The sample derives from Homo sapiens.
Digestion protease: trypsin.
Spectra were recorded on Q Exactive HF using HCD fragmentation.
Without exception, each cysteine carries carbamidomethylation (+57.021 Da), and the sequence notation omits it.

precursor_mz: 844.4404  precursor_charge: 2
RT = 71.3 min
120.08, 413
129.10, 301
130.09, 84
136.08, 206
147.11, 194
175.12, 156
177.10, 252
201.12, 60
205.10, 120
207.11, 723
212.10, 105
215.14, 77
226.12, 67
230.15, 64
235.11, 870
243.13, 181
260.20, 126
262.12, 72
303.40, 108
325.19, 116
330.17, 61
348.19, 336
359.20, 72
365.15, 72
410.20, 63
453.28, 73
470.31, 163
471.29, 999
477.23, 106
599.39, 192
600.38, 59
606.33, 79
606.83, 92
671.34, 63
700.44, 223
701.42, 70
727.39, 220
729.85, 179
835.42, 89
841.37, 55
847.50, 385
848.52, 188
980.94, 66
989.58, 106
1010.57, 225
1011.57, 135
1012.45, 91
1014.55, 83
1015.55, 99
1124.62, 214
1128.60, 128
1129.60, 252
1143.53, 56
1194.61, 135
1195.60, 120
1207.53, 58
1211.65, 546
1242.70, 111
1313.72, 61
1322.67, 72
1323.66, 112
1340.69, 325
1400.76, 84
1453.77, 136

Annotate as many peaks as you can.
y4+ (471.29), b2+ (235.11), a2+ (207.11), y10+ (1211.65), Imm-F (120.08), y7+ (847.50), b3+ (348.19), y11+ (1340.69), y1-H2O+ (129.10), y8+ (1010.57), y6+ (700.44), y12++ (727.39), y9+ (1124.62), Imm-Y (136.08), y1+ (147.11), y5+ (599.39), int. LE (243.13), y12+ (1453.77), y10-NH3+ (1194.61), y2+ (260.20), int. PNL (325.19), y11-NH3+ (1323.66), b4+ (477.23), int. PN (212.10), y10++ iso1 (606.83), y1-NH3+ (130.09), y10++ (606.33), int. LE-CO (215.14), y4-H2O+ (453.28), int. SNY (365.15), y11-H2O+ (1322.67), int. TK (230.15), b7+ (841.37)

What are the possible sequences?
SFLESNYFTKPNLK (very high, 99%)

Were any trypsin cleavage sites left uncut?
Zero.

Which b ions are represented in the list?
b2, b3, b4 and b7.

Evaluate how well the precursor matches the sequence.
The theoretical value, m/z 844.4381, yields a relative error of +2.7 ppm.

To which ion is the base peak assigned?
The ion observed at m/z 471.29 is y4+. It represents the last 4 residues (PNLK), charge 1+.